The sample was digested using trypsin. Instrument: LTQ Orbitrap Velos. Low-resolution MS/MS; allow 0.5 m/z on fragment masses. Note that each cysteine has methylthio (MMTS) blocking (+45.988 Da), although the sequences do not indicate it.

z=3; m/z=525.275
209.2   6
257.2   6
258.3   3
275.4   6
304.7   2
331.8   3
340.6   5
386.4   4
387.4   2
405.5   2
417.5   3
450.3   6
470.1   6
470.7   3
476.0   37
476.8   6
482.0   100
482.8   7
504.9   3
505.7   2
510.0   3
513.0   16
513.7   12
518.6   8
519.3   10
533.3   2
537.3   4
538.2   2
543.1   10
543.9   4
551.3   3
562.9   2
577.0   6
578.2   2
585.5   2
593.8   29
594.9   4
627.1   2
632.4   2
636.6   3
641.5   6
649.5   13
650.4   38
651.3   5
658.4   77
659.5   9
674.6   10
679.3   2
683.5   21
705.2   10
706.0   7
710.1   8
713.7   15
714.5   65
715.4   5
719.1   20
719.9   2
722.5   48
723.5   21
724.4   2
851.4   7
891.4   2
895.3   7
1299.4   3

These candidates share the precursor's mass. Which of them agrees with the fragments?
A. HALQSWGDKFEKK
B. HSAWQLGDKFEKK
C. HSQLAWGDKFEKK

A = HALQSWGDKFEKK. b and y ions matched to peaks: 19 for A, 14 for B and 14 for C.

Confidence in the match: high
Fragment ions:
551.3 → y4
679.3 → y5
851.4 → y7
562.9 → y9++
683.5 → y11++
719.1 → y12++
209.2 → b2
450.3 → b4
537.3 → b5
895.3 → b8
1299.4 → b11
650.4 → b11++
714.5 → b12++
257.2 → y2-H2O
533.3 → y4-H2O
674.6 → y11-H2O++ or y11-NH3++
705.2 → b6-H2O or b12-H2O++